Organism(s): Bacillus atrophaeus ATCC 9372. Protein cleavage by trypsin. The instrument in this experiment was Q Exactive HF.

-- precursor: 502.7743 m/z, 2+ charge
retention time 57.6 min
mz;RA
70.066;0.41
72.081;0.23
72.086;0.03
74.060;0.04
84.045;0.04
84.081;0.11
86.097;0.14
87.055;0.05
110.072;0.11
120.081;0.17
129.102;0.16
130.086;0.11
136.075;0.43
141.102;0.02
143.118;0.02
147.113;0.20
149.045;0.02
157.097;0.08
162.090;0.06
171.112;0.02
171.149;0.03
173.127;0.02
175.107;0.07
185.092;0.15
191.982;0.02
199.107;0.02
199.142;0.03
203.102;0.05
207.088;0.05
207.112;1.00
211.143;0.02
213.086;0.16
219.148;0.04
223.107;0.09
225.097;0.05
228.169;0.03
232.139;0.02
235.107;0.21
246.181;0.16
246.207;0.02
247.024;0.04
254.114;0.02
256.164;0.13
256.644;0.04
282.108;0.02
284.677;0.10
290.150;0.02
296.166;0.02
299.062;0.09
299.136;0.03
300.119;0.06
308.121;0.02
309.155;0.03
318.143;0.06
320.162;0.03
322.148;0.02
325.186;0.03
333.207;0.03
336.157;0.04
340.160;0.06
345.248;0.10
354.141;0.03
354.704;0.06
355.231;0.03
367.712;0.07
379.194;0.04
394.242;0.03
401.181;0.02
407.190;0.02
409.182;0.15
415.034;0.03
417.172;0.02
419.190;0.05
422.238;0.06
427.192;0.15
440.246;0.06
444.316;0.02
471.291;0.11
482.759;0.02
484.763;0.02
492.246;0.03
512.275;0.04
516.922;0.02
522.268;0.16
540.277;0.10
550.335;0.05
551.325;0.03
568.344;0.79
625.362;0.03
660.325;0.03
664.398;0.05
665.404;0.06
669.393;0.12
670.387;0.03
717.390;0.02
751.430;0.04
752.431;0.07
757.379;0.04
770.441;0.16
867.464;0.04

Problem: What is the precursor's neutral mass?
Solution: 1003.534 Da. Working: subtract the proton mass 1.00728 from the m/z, then multiply by 2.

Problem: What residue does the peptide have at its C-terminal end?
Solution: K (lysine).

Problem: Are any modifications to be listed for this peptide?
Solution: No, none to report.

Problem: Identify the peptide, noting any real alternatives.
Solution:
- SFTTPPNLK | 0.99

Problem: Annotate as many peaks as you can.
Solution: 147.11 -> y1, 471.29 -> y4, 568.34 -> y5, 284.68 -> y5 2+, 669.39 -> y6, 770.44 -> y7, 235.11 -> b2, 336.16 -> b3, 129.10 -> y1-H2O, 130.09 -> y1-NH3, 752.43 -> y7-H2O, 318.14 -> b3-H2O, 419.19 -> b4-H2O, 207.11 -> a2, 171.11 -> int(TP-CO), 199.11 -> int(TP), 309.16 -> int(PPN), 325.19 -> int(PNL), 422.24 -> int(PPNL), 70.07 -> P immonium, 74.06 -> T immonium, 84.08 -> K-NH3 immonium, 86.10 -> L/I immonium, 87.06 -> N immonium, 120.08 -> F immonium
Looks chimeric with: TTHSIPDSYGVVVK (3+, m/z 501.60): 203.10 -> b2, 246.18 -> y2, 340.16 -> b3, 345.25 -> y3, 427.19 -> b4, 444.32 -> y4, 540.28 -> b5, 664.40 -> y6, 751.43 -> y7